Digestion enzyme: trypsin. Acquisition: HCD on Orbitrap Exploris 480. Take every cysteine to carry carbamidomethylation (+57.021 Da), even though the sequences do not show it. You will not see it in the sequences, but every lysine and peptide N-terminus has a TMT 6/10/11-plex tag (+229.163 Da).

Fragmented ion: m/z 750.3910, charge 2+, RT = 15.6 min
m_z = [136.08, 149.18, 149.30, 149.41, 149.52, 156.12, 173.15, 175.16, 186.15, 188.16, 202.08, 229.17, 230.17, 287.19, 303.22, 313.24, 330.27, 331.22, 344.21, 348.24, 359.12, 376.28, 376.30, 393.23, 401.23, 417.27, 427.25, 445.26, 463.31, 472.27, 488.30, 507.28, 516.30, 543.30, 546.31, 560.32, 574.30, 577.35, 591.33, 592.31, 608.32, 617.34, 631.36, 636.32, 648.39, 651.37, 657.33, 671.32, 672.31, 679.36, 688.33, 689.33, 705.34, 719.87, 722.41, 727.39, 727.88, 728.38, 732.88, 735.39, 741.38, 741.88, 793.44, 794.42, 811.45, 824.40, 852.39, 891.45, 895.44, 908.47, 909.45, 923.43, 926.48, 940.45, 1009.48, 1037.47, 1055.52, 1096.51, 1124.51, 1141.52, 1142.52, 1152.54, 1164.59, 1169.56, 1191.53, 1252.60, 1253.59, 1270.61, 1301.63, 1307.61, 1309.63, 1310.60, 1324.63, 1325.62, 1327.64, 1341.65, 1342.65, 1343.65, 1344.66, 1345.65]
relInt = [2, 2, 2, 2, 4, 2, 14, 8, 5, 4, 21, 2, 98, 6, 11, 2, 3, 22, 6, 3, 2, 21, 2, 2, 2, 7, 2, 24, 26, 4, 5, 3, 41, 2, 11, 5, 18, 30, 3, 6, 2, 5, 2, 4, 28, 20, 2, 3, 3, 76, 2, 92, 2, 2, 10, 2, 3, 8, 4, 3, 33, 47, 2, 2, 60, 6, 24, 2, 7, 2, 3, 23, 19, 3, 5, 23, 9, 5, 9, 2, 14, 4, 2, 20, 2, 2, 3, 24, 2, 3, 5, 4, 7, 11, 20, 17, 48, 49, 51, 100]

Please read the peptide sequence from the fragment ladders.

Precursor record: m/z 750.3910 | charge 2+ | neutral mass 1498.767 Da.

With water plus a proton (19.018) as the starting point, the y ladder from the C-terminus reads:
y1 376.28: +357.26 = K(+229.16)
y2 463.31: +87.03 = S
y3 577.35: +114.04 = N
y4 648.39: +71.04 = A
y5 811.45: +163.06 = Y
y6 926.48: +115.03 = D
y7 1055.52: +129.04 = E
y8 1169.56: +114.04 = N
From the last y ion to the whole peptide (MH+): 330.21 = T with the terminal +229.16

b-ion ladder, read starting at the N-terminus, from a single proton (1.007):
b1 331.22: +330.21 = T with the terminal +229.16
b2 445.26: +114.04 = N
b3 574.30: +129.04 = E
b4 689.33: +115.03 = D
b5 852.39: +163.06 = Y
b6 923.43: +71.04 = A
b7 1037.47: +114.04 = N
b8 1124.51: +87.04 = S
Gap from the last b ion to MH+ - H2O: 357.25 = K(+229.16)

Result: TNEDYANSK, 1498.767 Da (calculated).

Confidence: very high, 99%
Identified fragments: y(1) (376.28), y(2) (463.31), y(3) (577.35), y(4) (648.39), y(5) (811.45), y(6) (926.48), y(7) (1055.52), y(8) (1169.56), b(1) (331.22), b(2) (445.26), b(3) (574.30), b(4) (689.33), b(5) (852.39), b(6) (923.43), b(7) (1037.47), b(8) (1124.51), y(3)-17 (560.32), y(4)-17 (631.36), y(5)-18 (793.44), y(5)-17 (794.42), y(6)-18 (908.47), y(6)-17 (909.45), y(8)-17 (1152.54), b(2)-18 (427.25), b(4)-18 (671.32), b(4)-17 (672.31), a(1) (303.22), a(2) (417.27), a(3) (546.31), a(5) (824.40), a(6) (895.44), a(7) (1009.48), a(8) (1096.51), precursor-18^2 (741.38), precursor-17^2 (741.88), int NED (359.12), immonium Y (136.08), intact tag (230.17)